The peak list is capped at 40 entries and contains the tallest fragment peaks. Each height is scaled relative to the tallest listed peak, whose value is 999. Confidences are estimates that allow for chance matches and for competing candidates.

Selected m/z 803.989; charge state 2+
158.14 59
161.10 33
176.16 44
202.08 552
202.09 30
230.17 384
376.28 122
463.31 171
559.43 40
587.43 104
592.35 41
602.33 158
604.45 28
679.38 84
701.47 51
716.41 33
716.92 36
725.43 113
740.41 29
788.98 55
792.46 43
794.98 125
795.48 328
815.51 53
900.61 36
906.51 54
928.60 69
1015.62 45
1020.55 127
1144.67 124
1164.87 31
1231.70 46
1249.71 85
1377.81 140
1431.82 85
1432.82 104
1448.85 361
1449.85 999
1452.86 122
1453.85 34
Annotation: {"376.28": "y1", "463.31": "y2", "592.35": "y3", "679.38": "y4", "792.46": "y5", "906.51": "y6", "1020.55": "y7", "587.43": "b1", "701.47": "b2", "815.51": "b3", "928.60": "b4", "1015.62": "b5", "1144.67": "b6", "1231.70": "b7", "559.43": "a1", "900.61": "a4", "794.98": "precursor-H2O^2", "795.48": "precursor-NH3^2", "230.17": "whole tag"}
Rank 1: [TMT6plex]-K[TMT6plex]NNLSQ[Deamidated]SK[TMT6plex]
P(correct): 99%
Lower-ranked matches: none in contention
PTMs: a TMT 6/10/11-plex tag on the N-terminus, a TMT 6/10/11-plex tag on K1, deamidation on Q6 and a TMT 6/10/11-plex tag on K8 | Chemical formula: C61[13C]12H126N15[15N]3O21 | Monoisotopic mass: 1605.9659 Da | Intensity explained: 40% | Cleavages seen: 7 of 7 | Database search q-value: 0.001 | From protein: Large ribosomal subunit protein bL21 (rplU, A0A411DPG2) | Residues: 142-149 | Stretches of unproven order: none

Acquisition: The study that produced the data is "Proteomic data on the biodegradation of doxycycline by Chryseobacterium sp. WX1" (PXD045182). Biological source: Chryseobacterium sp. P567. Sample details: strain: WX1; material: cells; time: 24 h; medium: doxycycline degradation medium. The proteins underwent trypsin digestion. Mass spectrometer Orbitrap Exploris 480, fragmentation HCD.